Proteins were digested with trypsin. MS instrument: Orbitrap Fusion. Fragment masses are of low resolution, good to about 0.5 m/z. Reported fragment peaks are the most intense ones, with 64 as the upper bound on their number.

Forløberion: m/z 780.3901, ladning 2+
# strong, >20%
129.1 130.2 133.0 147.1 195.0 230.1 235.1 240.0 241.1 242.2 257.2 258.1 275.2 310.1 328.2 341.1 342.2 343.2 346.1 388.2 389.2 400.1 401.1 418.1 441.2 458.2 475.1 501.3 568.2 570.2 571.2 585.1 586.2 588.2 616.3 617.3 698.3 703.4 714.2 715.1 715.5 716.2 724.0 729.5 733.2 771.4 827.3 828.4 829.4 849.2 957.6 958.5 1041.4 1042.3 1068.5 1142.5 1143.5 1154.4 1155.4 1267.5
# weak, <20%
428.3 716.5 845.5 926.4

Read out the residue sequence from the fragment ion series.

With m/z 780.3901 and charge 2+, the precursor has a neutral mass of 1558.766 Da.

y series, read from the C-terminus, beginning at water plus a proton (19.018):
y1 147.1: +128.1 = K/Q
y2 275.2: +128.1 = K/Q
y3 388.2: +113.0 = L/I
y4 501.3: +113.1 = L/I
y5 616.3: +115.0 = D
y6 715.5: +99.2 = V
y7 828.4: +112.9 = L/I
y8 957.6: +129.2 = E
y10 1142.5: +184.9 = a mass that would fit A + N, or G + K/Q
Spacing between the final y ion and MH+: 417.3 = a gap that this step does not resolve

With a proton (1.007) as the starting point, the b ladder from the N-terminus reads:
b2 258.1: +257.1 = a mass that would fit A + W, or C(+57.02) + P, or E + K/Q, or R + T
b3 418.1: +160.0 = C(+57.02)
b4 475.1: +57.0 = G

Joining the ladders at b 475.1 and y 957.6: 128.1 = K/Q

From these steps alone: {257.1}C(cam)G(K/Q)ELVDLL(K/Q)(K/Q). Mass does not tell L from I, so L stands for either.

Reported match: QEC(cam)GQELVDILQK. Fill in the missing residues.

Gap 257.1 -> QE (257.101)
Whole peptide: calculated 1558.766 Da, measured 1558.766.

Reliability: 0.99
Peak identities:
- 258.1: b2
- 1041.4: b9-H2O
- 616.3: y5
- 388.2: y3
- 715.5: y6
- 230.1: a2
- 501.3: y4
- 275.2: y2
- 828.4: y7
- 401.1: b3-NH3
- 240.0: b2-H2O
- 475.1: b4
- 1042.3: b9-H2O M+1
- 257.2: y2-H2O
- 586.2: b5-NH3
- 129.1: y1-H2O
- 829.4: y7 M+1
- 714.2: b6-H2O
- 957.6: y8
- 147.1: y1
- 771.4: p-H2O++
- 827.3: b7-H2O
- 585.1: b5-H2O
- 1142.5: y10
- 1267.5: b11-H2O
- 617.3: y5 M+1
- 418.1: b3
- 389.2: y3 M+1
- 1068.5: y9-NH3
- 400.1: b3-H2O
- 958.5: y8 M+1
- 926.4: b8-H2O